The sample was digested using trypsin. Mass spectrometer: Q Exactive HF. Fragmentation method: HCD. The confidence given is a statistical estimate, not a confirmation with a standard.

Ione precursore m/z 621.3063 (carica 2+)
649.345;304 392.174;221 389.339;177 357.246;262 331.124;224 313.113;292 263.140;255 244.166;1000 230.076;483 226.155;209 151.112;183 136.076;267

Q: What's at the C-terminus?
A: Lysine (K).

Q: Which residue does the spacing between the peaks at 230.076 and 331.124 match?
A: The step is 101.048; threonine (T) has residue mass 101.048 and matches it.

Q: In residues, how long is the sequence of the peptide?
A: Residue count: 10.

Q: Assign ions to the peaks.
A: 244.166: y2; 357.246: y3; 649.345: y5; 230.076: b2; 331.124: b3; 226.155: y2-H2O; 313.113: b3-H2O; 263.140: int YV; 136.076: imm(Y)

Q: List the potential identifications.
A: DNTYVYELPK (0.99)